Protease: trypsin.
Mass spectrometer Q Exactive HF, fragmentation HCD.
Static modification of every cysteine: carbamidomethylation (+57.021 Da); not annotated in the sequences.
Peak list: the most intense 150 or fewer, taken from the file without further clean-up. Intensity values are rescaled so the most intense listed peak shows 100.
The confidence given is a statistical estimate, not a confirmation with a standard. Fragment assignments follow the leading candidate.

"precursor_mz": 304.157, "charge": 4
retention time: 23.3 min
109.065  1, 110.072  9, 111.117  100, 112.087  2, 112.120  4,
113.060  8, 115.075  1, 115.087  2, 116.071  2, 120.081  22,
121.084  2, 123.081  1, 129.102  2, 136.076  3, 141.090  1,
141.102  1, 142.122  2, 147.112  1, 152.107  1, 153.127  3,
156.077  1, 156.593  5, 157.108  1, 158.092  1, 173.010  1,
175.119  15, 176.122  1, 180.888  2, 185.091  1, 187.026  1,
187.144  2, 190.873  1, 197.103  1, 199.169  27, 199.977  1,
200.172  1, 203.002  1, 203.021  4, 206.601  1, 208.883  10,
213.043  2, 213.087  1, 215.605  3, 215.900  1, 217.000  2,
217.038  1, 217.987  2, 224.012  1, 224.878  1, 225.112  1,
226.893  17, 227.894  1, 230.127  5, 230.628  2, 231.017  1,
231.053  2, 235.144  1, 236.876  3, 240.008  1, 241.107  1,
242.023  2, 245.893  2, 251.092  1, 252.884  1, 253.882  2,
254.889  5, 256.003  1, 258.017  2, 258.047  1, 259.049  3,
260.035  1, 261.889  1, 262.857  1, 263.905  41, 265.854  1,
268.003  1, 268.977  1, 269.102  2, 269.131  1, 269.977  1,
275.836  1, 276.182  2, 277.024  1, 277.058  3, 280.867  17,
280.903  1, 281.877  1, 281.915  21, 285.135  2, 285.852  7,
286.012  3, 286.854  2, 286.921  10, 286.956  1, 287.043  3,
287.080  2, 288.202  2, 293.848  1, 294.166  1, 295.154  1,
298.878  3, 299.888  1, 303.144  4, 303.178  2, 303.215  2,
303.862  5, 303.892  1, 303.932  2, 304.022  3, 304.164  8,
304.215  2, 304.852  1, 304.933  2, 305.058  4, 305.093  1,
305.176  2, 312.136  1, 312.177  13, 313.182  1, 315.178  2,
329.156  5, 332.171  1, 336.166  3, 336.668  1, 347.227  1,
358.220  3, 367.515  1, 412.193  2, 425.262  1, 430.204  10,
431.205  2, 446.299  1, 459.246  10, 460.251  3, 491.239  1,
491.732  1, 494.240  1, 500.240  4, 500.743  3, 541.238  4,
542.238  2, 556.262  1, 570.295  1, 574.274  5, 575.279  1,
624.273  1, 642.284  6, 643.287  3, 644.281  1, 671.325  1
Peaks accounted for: 175.119 [y1 +R], 312.177 [y2 +H], 156.593 [y2 2+], 459.246 [y3 +F], 230.127 [y3 2+], 574.274 [y4 +D], 671.325 [y5 +P], 336.166 [y5 2+], 500.240 [y8 2+ +GRD], 367.515 [y9 3+ +T], 157.108 [y1-H2O], 158.092 [y1-NH3], 294.166 [y2-H2O], 295.154 [y2-NH3], 556.262 [y4-H2O], 491.239 [y8-H2O 2+], 491.732 [y8-NH3 2+], 187.144 [a2], 110.072 [imm(H)], 112.087 [imm(R-NH3)], 120.081 [imm(F)], 121.084 [imm(F) 13C], 176.122 [y1 13C], 230.628 [y3 2+ 13C], 313.182 [y2 13C], 336.668 [y5 2+ 13C], 460.251 [y3 13C], 500.743 [y8 2+ 13C], 575.279 [y4 13C]
First choice: LTGRDPDFHR (99%)
Mods: none | Elemental formula: C52H80N18O16 | Calculated monoisotopic mass: 1212.6000 Da | Matched intensity: 20% | Backbone bonds with an ion: 7 of 9 | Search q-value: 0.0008 | Stretches of unproven order: G3-D5